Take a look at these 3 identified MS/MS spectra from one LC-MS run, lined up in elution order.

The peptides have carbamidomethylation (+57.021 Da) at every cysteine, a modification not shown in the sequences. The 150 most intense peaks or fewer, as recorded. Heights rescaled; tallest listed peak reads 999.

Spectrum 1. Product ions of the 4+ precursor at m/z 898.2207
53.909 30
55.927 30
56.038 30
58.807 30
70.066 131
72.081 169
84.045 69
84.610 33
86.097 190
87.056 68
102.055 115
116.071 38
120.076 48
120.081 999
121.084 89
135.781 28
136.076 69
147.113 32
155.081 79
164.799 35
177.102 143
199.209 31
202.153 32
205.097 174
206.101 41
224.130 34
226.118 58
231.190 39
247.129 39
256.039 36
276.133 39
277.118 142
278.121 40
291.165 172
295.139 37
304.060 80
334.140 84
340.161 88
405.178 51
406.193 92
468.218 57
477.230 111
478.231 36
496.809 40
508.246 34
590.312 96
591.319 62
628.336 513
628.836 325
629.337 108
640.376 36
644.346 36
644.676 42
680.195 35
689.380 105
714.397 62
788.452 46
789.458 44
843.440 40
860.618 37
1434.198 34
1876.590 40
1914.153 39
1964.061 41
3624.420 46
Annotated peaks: 147.113 -> y1 | 291.165 -> y3 | 406.193 -> y4 | 477.230 -> y5 | 590.312 -> y6 | 689.380 -> y7 | 788.452 -> y8 | 628.336 -> y13(2+) | 640.376 -> b6 | 644.346 -> b18(3+) | 155.081 -> int. PG | 177.102 -> int. GF-CO | 205.097 -> int. GF | 226.118 -> int. PQ | 276.133 -> int. QF | 277.118 -> int. FE | 334.140 -> int. GFE | 340.161 -> int. PQN | 405.178 -> int. AGFE | 468.218 -> int. PGANQ | 70.066 -> P immonium | 72.081 -> V immonium | 84.045 -> E-H2O immonium | 86.097 -> L/I immonium | 87.056 -> N immonium | 102.055 -> E immonium | 120.081 -> F immonium | 121.084 -> F immonium M+1 | 206.101 -> int. GF M+1 | 278.121 -> int. FE M+1 | 478.231 -> y5 M+1 | 591.319 -> y6 M+1 | 628.836 -> y13(2+) M+1 | 629.337 -> y13(2+) M+2 | 644.676 -> b18(3+) M+1 | 789.458 -> y8 M+1
Assignment: RPVSSLIGNQFAHIPQNAAGFEPGANQVVLADGSK
Match probability: 90%
Could also be: none in contention

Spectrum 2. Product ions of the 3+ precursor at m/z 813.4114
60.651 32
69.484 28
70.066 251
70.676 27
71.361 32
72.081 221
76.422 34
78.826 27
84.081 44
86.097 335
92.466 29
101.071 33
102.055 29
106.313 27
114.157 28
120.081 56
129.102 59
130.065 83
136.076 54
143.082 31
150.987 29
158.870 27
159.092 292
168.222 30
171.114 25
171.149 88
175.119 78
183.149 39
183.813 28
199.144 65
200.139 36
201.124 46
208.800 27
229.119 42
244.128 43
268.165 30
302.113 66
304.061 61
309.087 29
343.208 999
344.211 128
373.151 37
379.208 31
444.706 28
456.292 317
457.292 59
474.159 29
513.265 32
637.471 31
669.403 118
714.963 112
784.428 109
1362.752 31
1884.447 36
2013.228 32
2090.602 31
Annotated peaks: 175.119 -> y1 | 343.208 -> y3 | 456.292 -> y4 | 669.403 -> y6 | 784.428 -> y7 | 199.144 -> b2 | 171.149 -> a2 | 201.124 -> int. LD-CO | 229.119 -> int. LD | 244.128 -> int. DK | 268.165 -> int. GPI | 302.113 -> int. WD | 373.151 -> int. WDA | 70.066 -> P immonium | 72.081 -> V immonium | 84.081 -> K-NH3 immonium | 86.097 -> L/I immonium | 102.055 -> E immonium | 159.092 -> W immonium | 344.211 -> y3 M+1 | 457.292 -> y4 M+1
Assignment: VVDKTDDEGPIWDALDNVIPAR
Match probability: 90%
Could also be: none in contention

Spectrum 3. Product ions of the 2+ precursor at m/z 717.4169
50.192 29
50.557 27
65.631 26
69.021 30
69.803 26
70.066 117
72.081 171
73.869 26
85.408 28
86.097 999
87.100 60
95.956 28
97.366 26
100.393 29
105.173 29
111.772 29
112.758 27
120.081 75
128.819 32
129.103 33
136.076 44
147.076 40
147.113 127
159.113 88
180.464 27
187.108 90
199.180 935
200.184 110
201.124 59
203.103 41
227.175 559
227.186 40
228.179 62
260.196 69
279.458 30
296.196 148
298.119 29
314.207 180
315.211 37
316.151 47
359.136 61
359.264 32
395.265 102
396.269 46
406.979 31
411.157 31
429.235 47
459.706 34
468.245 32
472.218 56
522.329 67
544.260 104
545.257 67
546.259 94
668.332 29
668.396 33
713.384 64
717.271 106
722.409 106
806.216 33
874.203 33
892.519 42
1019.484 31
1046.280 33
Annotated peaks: 147.113 -> y1 | 260.196 -> y2 | 359.264 -> y3 | 522.329 -> y4 | 722.409 -> y6 | 892.519 -> y8 | 227.175 -> b2 | 314.207 -> b3 | 129.103 -> y1-H2O | 296.196 -> b3-H2O | 395.265 -> b4-H2O | 199.180 -> a2 | 159.113 -> int. SV-CO | 187.108 -> int. SV | 201.124 -> int. IS | 316.151 -> int. SVE | 429.235 -> int. ISVE | 72.081 -> V immonium | 86.097 -> L/I immonium | 136.076 -> Y immonium | 87.100 -> L/I immonium M+1 | 200.184 -> a2 M+1 | 228.179 -> b2 M+1 | 315.211 -> b3 M+1 | 396.269 -> b4-H2O M+1
Assignment: IISVEGLAEYVLK
Match probability: 99%
Could also be: none in contention

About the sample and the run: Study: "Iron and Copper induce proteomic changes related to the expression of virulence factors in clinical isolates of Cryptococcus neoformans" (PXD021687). The biological material was derived from Cryptococcus neoformans VNI. Experimental condition: strain: clinical isolate 2807 (VNI); material: cytoplasmic protein extract of yeast cells; medium: minimal medium. Proteins were subjected to digestion with trypsin. MS/MS acquired on Q Exactive HF.